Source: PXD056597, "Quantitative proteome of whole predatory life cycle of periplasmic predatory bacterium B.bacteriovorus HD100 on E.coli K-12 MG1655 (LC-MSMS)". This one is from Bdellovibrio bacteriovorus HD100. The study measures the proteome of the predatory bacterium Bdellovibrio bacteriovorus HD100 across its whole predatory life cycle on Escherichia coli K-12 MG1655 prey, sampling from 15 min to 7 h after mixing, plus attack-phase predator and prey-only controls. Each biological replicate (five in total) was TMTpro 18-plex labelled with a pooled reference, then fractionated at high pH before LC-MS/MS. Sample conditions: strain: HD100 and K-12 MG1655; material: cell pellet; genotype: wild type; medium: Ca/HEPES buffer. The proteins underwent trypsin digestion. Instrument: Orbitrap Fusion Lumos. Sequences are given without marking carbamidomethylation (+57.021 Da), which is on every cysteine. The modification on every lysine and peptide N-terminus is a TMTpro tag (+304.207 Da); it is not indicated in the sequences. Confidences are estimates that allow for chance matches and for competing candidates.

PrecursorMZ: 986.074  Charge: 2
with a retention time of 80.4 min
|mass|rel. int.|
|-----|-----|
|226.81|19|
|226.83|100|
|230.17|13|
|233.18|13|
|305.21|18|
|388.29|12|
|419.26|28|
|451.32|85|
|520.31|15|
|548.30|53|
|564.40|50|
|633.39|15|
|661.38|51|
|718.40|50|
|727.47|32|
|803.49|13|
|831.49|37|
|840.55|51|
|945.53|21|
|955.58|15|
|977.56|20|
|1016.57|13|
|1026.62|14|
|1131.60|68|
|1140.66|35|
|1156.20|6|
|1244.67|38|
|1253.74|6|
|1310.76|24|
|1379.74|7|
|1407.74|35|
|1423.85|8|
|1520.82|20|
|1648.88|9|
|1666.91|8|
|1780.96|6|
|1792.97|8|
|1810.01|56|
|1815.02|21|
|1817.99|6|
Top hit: NELGINADLYLK
Match probability: 0.99
Alternative assignments: none found
Calculated mass: 1970.1334 Da; Bond coverage: 11 of 11; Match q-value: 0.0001; Protein match: Pyruvate dehydrogenase E1 component (ace, Q6MQR6); Location: 808-819; Observed mass: 1970.133 Da; Residues whose order the peaks leave open: none
Fragment ions: 451.32 is y_1 | 1131.60 is b_8 | 548.30 is b_2 | 840.55 is y_4 | 661.38 is b_3 | 564.40 is y_2 | 718.40 is b_4 | 1244.67 is b_9 | 831.49 is b_5 | 1407.74 is b_10 | 1140.66 is y_7 | 727.47 is y_3 | 419.26 is b_1 | 1310.76 is y_9 | 945.53 is b_6 | 1520.82 is b_11 | 977.56 is precursor-NH3²⁺ | 305.21 is intact tag | 520.31 is a_2 | 633.39 is a_3 | 955.58 is y_5 | 1026.62 is y_6 | 1016.57 is b_7 | 803.49 is a_5 | 1423.85 is y_10 | 1379.74 is a_10 | 1253.74 is y_8